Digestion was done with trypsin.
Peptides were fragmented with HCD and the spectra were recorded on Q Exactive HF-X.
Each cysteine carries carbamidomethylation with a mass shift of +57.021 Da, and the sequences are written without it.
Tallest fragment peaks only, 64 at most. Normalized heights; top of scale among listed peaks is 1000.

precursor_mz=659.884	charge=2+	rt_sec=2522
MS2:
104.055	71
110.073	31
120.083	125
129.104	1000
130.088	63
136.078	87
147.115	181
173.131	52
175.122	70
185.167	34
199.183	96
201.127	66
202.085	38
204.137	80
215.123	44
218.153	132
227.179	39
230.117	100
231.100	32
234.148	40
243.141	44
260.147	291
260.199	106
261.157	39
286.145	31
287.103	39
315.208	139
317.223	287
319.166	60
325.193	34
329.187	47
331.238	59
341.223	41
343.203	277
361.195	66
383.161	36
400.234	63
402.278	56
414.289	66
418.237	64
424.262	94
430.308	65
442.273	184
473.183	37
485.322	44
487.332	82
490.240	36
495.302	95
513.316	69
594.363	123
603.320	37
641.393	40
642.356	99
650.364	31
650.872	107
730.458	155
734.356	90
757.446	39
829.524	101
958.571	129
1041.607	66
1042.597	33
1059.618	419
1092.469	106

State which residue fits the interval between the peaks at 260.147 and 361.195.
Observed 101.048, residue mass 101.048, matched to threonine (T).

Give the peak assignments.
104.055,imm M
129.104,y1-H2O
130.088,y1-NH3
147.115,y1
260.147,b2
260.199,y2
329.187,SQL internal
331.238,y3
361.195,b3
402.278,y4
490.240,b4
594.363,y11^2+
650.872,parent-H2O^2+
730.458,y7
829.524,y8
958.571,y9
1041.607,y10-H2O
1042.597,y10-NH3
1059.618,y10

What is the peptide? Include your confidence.
MKTEVSQLAALK [99%]

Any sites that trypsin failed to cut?
Uncut after K2; total 1.

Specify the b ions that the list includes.
b2, b3 and b4.

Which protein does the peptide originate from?
Cysteine desulfurase (CNY62_09260, A0A1D2KXT7, Brochothrix thermosphacta), residues 256 to 267 (not unique: other genes encoding it, 1).